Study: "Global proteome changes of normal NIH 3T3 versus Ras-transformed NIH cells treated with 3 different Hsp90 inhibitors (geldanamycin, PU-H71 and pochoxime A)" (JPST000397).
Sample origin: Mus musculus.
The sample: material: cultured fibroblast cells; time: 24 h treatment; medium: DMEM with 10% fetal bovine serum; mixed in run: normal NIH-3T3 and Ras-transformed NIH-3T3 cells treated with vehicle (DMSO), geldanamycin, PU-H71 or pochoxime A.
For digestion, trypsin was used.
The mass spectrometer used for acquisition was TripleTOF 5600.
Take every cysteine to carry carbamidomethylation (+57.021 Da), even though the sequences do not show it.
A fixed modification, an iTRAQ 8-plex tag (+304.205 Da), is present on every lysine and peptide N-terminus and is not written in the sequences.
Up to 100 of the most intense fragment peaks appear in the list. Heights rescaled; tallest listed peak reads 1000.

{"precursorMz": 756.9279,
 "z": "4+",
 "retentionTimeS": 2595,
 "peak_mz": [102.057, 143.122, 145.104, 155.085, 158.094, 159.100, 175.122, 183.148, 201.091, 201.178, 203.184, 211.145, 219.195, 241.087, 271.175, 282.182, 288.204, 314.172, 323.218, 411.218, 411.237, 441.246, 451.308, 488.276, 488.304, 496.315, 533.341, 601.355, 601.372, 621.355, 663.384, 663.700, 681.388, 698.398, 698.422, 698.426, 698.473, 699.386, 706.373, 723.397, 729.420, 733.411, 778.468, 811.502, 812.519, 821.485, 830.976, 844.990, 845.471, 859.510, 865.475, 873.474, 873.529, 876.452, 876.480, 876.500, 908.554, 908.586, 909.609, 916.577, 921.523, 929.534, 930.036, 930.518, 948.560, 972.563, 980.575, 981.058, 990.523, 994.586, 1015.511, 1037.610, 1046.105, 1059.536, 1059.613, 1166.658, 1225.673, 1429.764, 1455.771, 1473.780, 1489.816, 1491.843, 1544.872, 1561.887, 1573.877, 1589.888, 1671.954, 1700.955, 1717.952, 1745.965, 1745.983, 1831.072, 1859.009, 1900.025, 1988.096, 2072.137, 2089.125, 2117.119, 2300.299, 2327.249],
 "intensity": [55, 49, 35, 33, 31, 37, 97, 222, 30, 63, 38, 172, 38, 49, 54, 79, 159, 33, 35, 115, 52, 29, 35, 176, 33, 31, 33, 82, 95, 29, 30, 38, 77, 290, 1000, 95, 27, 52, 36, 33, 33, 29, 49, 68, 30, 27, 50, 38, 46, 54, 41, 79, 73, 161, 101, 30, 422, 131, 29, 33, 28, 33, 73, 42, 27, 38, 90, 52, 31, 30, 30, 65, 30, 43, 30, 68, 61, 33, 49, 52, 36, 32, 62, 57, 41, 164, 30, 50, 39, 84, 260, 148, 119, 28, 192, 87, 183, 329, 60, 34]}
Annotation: 698.422 -> y6; 908.554 -> y8; 2117.119 -> b15; 1745.983 -> b12; 183.148 -> internal-PL-CO; 1988.096 -> b14; 488.276 -> y4; 211.145 -> internal-PL; 1589.888 -> b10; 876.452 -> b4; 288.204 -> y2; 175.122 -> y1; 601.372 -> y5; 282.182 -> internal-PLA; 681.388 -> y6-NH3; 930.036 -> b13++; 811.502 -> y7; 1166.658 -> y10; 1037.610 -> y9; 1225.673 -> y21++; 1561.887 -> a10; 102.057 -> imm(E); 271.175 -> y2-NH3; 1473.780 -> b9-NH3; 844.990 -> b11++; 706.373 -> b15+++; 2327.249 -> b17; 314.172 -> internal-LAE; 158.094 -> y1-NH3; 1671.954 -> b11-NH3; 663.384 -> b14+++; 921.523 -> b13-NH3++; 948.560 -> y17++
ID: NRWDRPLFTVVGLEEPLPLAEIR (99%)
Mods: only the fixed ones
Formula: C132[13C]7H222N37[15N]O37
Monoisotopic mass: 3023.6863 Da
Precursor mass error: -1.3 ppm
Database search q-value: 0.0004
Taxon: Mus musculus